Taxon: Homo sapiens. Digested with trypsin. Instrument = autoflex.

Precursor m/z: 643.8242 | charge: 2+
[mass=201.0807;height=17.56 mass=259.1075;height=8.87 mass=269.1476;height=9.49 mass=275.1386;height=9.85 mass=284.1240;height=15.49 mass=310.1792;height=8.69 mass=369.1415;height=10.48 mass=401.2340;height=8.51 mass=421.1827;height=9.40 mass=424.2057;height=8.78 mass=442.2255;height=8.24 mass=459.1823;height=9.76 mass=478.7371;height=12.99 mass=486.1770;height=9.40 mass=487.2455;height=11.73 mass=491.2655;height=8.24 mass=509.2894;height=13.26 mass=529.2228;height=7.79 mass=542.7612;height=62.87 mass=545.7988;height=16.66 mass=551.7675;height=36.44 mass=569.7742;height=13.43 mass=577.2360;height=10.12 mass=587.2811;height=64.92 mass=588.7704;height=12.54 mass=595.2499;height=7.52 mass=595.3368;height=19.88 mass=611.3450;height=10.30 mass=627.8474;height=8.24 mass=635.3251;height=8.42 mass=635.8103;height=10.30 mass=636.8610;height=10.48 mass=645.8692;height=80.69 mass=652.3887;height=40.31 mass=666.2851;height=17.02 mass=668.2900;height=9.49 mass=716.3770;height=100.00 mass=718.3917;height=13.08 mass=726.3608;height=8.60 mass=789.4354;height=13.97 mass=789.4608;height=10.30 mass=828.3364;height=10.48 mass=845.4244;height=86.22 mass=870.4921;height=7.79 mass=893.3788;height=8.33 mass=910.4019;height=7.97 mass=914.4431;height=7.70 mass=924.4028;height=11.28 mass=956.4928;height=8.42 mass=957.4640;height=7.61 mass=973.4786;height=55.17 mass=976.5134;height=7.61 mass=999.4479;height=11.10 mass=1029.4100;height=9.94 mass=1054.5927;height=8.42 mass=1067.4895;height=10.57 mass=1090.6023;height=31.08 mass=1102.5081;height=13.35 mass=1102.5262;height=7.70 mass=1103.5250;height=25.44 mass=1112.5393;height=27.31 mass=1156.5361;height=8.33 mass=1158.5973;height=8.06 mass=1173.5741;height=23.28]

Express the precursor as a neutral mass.
It is 1285.634 Da, since (m/z − 1.00728) × 2 gives that value.

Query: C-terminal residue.
It is arginine (R).

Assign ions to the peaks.
y6 (716.3770) | y7 +E (845.4244) | y8 +Q (973.4786) | y8²⁺ (487.2455) | y9 +E (1102.5262) | y9²⁺ (551.7675) | y10 +A (1173.5741) | y10²⁺ (587.2811) | b4 (442.2255) | b10 (1112.5393) | y4-NH3 (491.2655) | y8-NH3²⁺ (478.7371) | y9-H2O²⁺ (542.7612) | y10-NH3 (1156.5361) | b8-H2O (924.4028) | precursor-NH3²⁺ (635.3251)

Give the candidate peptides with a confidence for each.
LAEQEAHYAVR
Confidence in the match: very strong, 99%

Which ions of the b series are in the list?
b4 and b10.